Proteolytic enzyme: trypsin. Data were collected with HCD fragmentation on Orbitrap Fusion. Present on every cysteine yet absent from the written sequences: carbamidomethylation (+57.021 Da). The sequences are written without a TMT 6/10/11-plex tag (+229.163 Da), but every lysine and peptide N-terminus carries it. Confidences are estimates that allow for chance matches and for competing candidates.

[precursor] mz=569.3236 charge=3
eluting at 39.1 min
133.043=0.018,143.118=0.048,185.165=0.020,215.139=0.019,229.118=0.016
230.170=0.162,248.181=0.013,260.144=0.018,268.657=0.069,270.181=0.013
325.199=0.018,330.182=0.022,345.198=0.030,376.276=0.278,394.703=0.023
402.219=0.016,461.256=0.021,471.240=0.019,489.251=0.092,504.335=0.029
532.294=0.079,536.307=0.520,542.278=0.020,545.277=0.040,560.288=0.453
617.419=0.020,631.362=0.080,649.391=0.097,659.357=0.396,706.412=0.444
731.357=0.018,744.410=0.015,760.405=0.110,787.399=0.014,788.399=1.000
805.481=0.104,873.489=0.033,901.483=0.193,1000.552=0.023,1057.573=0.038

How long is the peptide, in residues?
Residue count: 12.

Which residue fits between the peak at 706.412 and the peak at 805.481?
The separation is 99.069, consistent with valine (V) at residue mass 99.068.

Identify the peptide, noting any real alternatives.
DGSAVEIVGLCK, probability 0.99

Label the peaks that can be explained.
788.399 -> b6, 536.307 -> y2, 560.288 -> b4, 706.412 -> y4, 659.357 -> b5, 376.276 -> y1, 901.483 -> b7, 230.170 -> tag ion, 760.405 -> a6, 805.481 -> y5, 649.391 -> y3, 489.251 -> b3, 631.362 -> a5, 532.294 -> a4, 268.657 -> y2^2, 1057.573 -> b9, 873.489 -> a7, 345.198 -> b1, 1000.552 -> b8, 461.256 -> a3, 542.278 -> b4-H2O, 471.240 -> b3-H2O, 133.043 -> imm(C(cam)), 325.199 -> y3^2, 260.144 -> y2-NH3^2, 229.118 -> VE internal, 402.219 -> b2, 270.181 -> IVG internal

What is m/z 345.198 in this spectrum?
The m/z 345.198 peak is b1, meaning the first residue (D), charge 1+.

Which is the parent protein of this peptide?
Glycogen debranching enzyme (Agl, A6HVA9), residues 1280 to 1291.

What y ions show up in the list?
y1, y2, y3, y4 and y5.